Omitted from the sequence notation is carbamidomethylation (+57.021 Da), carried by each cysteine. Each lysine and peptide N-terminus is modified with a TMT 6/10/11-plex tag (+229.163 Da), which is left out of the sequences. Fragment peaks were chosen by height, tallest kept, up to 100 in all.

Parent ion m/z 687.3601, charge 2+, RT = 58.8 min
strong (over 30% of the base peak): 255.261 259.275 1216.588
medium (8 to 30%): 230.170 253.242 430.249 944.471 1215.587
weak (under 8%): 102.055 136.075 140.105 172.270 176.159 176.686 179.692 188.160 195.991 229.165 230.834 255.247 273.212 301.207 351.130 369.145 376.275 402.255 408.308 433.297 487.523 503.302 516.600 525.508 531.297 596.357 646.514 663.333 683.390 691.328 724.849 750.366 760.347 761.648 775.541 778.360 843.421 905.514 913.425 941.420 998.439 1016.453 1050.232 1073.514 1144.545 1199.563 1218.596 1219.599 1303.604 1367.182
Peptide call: AETCSYGK
Confidence in the match: 0.99
Mods: only the fixed ones
Elemental formula: C53[13C]8H98N12[15N]2O19S
Theoretical neutral mass: 1372.7062 Da
Precursor mass error: -0.4 ppm
Matched intensity: 28%
Backbone bonds with an ion: 7 of 7
Annotated peaks: y1 376.275 | y2 433.297 | y3 596.357 | y4 683.390 | y5 843.421 | y6 944.471 | y7 1073.514 | b1 301.207 | b2 430.249 | b3 531.297 | b4 691.328 | b5 778.360 | b6 941.420 | b7 998.439 | b5-H2O 760.347 | a1 273.212 | a2 402.255 | a3 503.302 | a4 663.333 | a5 750.366 | a6 913.425 | immonium E 102.055 | immonium Y 136.075 | tag ion 230.170

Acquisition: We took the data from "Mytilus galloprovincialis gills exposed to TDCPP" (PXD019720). Species: Mytilus galloprovincialis. Conditions of this sample: run type: fraction series; material: gills; mixed conditions: control, solvent control (acetone) and TDCPP 10 µg/L at 7 and 28 days; extract: high pH reversed-phase peptide fraction; fraction: fraction 3. Protease: trypsin. Instrument = LTQ Orbitrap Elite.